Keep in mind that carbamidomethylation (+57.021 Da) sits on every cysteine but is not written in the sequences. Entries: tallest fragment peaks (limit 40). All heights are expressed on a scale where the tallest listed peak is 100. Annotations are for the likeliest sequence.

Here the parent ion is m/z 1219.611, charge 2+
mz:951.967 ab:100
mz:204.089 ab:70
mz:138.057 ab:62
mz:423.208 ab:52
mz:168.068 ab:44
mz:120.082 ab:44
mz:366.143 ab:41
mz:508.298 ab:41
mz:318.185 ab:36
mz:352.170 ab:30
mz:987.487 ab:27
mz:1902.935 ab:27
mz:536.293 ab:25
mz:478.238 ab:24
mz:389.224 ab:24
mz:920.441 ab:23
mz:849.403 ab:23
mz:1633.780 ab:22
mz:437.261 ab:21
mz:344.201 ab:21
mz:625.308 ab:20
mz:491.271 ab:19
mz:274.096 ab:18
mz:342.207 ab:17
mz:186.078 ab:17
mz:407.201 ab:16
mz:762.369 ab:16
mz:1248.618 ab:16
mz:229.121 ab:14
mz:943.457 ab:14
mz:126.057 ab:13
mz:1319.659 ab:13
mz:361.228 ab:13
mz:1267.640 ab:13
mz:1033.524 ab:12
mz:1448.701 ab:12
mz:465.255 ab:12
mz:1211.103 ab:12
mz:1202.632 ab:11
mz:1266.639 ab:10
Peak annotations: 407.201 = y3; 478.238 = y4; 625.308 = y5; 762.369 = y6; 849.403 = y7; 920.441 = y8; 1033.524 = y9; 1248.618 = y11; 1319.659 = y12; 1448.701 = y13; 1633.780 = y15; 1902.935 = y18; 951.967 = y18++; 987.487 = y19++; 318.185 = b3; 465.255 = b4; 536.293 = b5; 943.457 = y18-NH3++; 437.261 = a4; 508.298 = a5; 1211.103 = precursor-NH3++; 352.170 = int GFF; 423.208 = int GFFA; 120.082 = imm. F
Top hit: LGFFAPTAGQEASQLASHFAMEK
Conf.: 0.99
Molecular formula: C110H164N28O33S; Calculated monoisotopic mass: 2437.1736 Da; Explained intensity: 61%; Taxon: Carnobacterium maltaromaticum; Observed mass: 2437.207 Da; Stretches of unproven order: L1-F3, P6-A8, G9-Q10, S13-Q14, M21-K23

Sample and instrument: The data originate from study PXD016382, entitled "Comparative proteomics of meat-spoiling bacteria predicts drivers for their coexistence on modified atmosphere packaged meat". The sample: material: bacterial cells; medium: meat simulation medium; time: exponential growth phase. The protease here was trypsin. The spectra come from Q Exactive HF-X, and fragmentation was by HCD.